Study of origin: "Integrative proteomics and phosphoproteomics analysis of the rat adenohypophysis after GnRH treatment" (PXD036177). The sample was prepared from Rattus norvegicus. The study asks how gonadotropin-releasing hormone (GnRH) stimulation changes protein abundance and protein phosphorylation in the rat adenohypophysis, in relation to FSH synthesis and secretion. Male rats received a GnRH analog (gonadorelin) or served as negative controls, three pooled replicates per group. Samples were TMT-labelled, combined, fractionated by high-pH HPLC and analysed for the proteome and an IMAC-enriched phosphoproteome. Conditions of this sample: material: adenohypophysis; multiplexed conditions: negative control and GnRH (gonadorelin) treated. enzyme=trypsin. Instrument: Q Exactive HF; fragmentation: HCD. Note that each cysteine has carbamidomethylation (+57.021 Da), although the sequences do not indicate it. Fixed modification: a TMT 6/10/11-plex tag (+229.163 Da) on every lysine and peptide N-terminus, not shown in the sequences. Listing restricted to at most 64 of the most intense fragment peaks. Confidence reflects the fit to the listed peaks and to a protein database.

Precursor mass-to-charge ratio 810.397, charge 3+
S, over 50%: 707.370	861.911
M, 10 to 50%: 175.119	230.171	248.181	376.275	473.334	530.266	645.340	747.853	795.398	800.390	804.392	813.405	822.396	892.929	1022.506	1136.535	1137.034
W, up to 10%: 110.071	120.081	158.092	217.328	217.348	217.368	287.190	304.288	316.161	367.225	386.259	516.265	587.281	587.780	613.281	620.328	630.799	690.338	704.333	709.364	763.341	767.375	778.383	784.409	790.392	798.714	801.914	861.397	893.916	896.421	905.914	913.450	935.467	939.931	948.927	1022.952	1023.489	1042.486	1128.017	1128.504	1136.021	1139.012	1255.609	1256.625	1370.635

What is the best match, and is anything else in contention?
GVSGDREENSFSLN[+0.9840]SSISSAR
Assignment confidence: almost certain, 99%

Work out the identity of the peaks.
120.08 is imm(F) | 158.09 is y1-NH3 | 175.12 is y1 | 230.17 is whole tag | 287.19 is b1 | 316.16 is y3-NH3 | 386.26 is b2 | 530.27 is b8++ | 587.28 is b9++ | 620.33 is y6 | 630.80 is b10++ | 645.34 is b5 | 690.34 is y7-NH3 | 704.33 is b11++ | 707.37 is y7 | 747.85 is b12++ | 784.41 is b6-NH3 | 795.40 is b13-H2O++ | 804.39 is b13++ | 822.40 is y8 | 861.91 is b14++ | 892.93 is y16++ | 896.42 is b15-H2O++ | 913.45 is b7-NH3 | 935.47 is y9 | 939.93 is b16-H2O++ | 948.93 is b16++ | 1022.51 is y10 | 1042.49 is b8-NH3 | 1128.02 is b20++ | 1256.63 is y12 | 1370.64 is y13

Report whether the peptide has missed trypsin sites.
Cleavage was missed after R6, for a total of 1.

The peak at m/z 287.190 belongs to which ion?
The annotation at m/z 287.190 is b1, which stands for the first residue (G), charge 1+.